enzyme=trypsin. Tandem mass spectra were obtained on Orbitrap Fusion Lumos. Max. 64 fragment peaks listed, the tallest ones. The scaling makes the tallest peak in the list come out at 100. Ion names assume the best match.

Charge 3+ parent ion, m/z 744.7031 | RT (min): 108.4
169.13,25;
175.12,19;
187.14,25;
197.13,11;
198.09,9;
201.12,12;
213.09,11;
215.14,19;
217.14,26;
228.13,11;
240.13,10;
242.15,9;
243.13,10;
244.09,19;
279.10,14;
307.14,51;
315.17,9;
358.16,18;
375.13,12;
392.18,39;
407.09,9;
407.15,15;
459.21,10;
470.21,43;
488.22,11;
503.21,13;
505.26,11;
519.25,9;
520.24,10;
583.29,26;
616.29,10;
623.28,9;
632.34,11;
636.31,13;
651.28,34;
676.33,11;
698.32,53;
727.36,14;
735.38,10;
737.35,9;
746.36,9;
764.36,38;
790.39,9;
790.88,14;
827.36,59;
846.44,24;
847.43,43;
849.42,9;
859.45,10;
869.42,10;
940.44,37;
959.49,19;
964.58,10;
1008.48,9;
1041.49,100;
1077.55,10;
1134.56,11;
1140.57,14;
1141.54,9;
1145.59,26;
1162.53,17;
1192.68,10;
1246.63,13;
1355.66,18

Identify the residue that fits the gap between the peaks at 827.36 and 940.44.
Gap: 113.08 | Match: leucine or isoleucine (L/I) | Residue mass: 113.08

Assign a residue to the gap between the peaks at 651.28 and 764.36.
Peak-to-peak difference 113.08; matches leucine or isoleucine (L/I), residue mass 113.08.

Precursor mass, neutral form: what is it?
By the relation M = (m/z − 1.00728) × 3, M is 2231.087 Da.

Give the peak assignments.
internal-TL-CO (187.14); internal-TL-H2O (197.13); internal-TV (201.12); internal-TL (215.14); a_2 (217.14); internal-IGG (228.13); internal-LE (243.13); internal-QD (244.09); internal-DY (279.10); y_2 (307.14); internal-LED (358.16); internal-MQD (375.13); internal-DYL (392.18); internal-QDY (407.15); internal-TLED (459.21); y_3 (470.21); b_4 (488.22); internal-QDYL (520.24); y_4 (583.29); a_5 (623.28); b_5 (651.28); y_5 (698.32); b_6-H2O (746.36); b_6 (764.36); y_6 (827.36); b_7-H2O (859.45); y_7 (940.44); y_8 (1041.49); y_9 (1140.57); y_12 (1355.66)

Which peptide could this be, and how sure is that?
#1 IMQDYLIGGTVTLEDLYC[Carbamidomethyl]K | 0.99